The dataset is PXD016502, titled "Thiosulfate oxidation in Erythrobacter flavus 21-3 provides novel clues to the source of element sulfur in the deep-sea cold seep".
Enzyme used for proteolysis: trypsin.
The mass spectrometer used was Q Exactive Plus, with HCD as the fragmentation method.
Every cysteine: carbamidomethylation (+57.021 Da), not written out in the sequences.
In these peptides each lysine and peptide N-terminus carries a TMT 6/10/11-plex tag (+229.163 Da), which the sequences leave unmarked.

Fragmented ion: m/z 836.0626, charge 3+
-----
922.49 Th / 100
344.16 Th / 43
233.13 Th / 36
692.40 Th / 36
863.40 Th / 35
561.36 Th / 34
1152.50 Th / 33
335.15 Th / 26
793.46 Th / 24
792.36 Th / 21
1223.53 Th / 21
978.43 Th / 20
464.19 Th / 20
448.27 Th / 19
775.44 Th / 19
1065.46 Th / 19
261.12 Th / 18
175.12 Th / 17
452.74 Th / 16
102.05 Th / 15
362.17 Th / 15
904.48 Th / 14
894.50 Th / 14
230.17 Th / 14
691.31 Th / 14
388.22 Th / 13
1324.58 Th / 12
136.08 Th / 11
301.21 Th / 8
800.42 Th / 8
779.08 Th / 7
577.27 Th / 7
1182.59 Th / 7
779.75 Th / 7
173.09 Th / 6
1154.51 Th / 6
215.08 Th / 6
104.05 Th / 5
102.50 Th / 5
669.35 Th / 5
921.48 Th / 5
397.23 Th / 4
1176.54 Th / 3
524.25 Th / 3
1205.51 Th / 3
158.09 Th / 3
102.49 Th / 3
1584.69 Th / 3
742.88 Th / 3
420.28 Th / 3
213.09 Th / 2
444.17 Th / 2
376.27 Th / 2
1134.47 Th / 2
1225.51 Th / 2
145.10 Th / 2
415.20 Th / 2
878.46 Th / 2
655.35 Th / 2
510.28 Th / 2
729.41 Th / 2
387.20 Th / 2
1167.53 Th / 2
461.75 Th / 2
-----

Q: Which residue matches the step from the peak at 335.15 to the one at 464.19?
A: The two peaks differ by 129.04; this matches glutamate (E), residue mass 129.04.

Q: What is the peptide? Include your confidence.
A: AFLMTEPYTASSDATNIECR
Conf.: 99%
Other candidates: none

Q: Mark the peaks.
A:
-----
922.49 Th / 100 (b6)
344.16 Th / 43 (PYT-18 internal)
233.13 Th / 36 (PY-28 internal)
692.40 Th / 36 (b4)
863.40 Th / 35 (y7)
561.36 Th / 34 (b3)
1152.50 Th / 33 (y10)
335.15 Th / 26 (y2)
793.46 Th / 24 (n/a)
792.36 Th / 21 (y6)
1223.53 Th / 21 (y11)
978.43 Th / 20 (y8)
464.19 Th / 20 (y3)
448.27 Th / 19 (b2)
775.44 Th / 19 (b5-18)
1065.46 Th / 19 (y9)
261.12 Th / 18 (PY internal)
175.12 Th / 17 (y1)
452.74 Th / 16 (n/a)
102.05 Th / 15 (immonium E)
362.17 Th / 15 (PYT internal)
904.48 Th / 14 (b6-18)
894.50 Th / 14 (a6)
230.17 Th / 14 (whole tag)
691.31 Th / 14 (y5)
388.22 Th / 13 (n/a)
1324.58 Th / 12 (y12)
136.08 Th / 11 (immonium Y)
301.21 Th / 8 (b1)
800.42 Th / 8 (n/a)
779.08 Th / 7 (n/a)
577.27 Th / 7 (y4)
1182.59 Th / 7 (n/a)
779.75 Th / 7 (n/a)
173.09 Th / 6 (TA internal)
1154.51 Th / 6 (n/a)
215.08 Th / 6 (n/a)
104.05 Th / 5 (immonium M)
102.50 Th / 5 (n/a)
669.35 Th / 5 (n/a)
921.48 Th / 5 (n/a)
397.23 Th / 4 (n/a)
1176.54 Th / 3 (n/a)
524.25 Th / 3 (n/a)
1205.51 Th / 3 (y11-18)
158.09 Th / 3 (y1-17)
102.49 Th / 3 (n/a)
1584.69 Th / 3 (y14)
742.88 Th / 3 (n/a)
420.28 Th / 3 (a2)
213.09 Th / 2 (n/a)
444.17 Th / 2 (n/a)
376.27 Th / 2 (n/a)
1134.47 Th / 2 (n/a)
1225.51 Th / 2 (n/a)
145.10 Th / 2 (TA-28 internal)
415.20 Th / 2 (n/a)
878.46 Th / 2 (n/a)
655.35 Th / 2 (n/a)
510.28 Th / 2 (n/a)
729.41 Th / 2 (n/a)
387.20 Th / 2 (n/a)
1167.53 Th / 2 (n/a)
461.75 Th / 2 (n/a)
-----